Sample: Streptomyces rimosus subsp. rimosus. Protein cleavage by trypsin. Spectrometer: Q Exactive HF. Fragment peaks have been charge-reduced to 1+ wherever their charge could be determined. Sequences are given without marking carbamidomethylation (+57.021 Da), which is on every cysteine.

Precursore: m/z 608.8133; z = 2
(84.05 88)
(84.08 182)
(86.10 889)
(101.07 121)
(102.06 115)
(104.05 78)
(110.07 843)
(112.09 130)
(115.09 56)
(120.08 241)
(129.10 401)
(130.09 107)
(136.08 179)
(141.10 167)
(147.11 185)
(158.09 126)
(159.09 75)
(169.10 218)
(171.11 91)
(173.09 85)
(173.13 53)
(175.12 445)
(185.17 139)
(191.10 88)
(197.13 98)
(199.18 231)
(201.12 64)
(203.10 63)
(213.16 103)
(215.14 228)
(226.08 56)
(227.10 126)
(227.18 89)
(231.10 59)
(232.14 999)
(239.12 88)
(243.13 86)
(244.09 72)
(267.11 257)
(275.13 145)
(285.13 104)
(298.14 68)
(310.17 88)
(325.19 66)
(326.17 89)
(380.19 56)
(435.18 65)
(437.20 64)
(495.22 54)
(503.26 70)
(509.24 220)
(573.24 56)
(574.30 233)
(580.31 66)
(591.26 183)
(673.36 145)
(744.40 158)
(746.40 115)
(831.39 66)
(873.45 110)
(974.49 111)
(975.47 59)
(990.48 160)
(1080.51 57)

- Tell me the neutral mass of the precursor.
  That works out to 1215.612 Da: (m/z − 1.00728) × 2.

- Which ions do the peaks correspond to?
  * 175.12 = y(1)+
* 232.14 = y(2)+
* 503.26 = y(5)+
* 574.30 = y(6)+
* 673.36 = y(7)+
* 744.40 = y(8)+
* 873.45 = y(9)+
* 974.49 = y(10)+
* 243.13 = b(2)+
* 158.09 = y(1)-NH3+
* 326.17 = b(3)-H2O+
* 102.06 = a(1)+
* 215.14 = a(2)+
* 84.05 = imm. E-H2O
* 86.10 = imm. L/I
* 112.09 = imm. R-NH3

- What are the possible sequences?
  ELTEAVAAAEGR, 0.99

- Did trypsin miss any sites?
  No site was missed.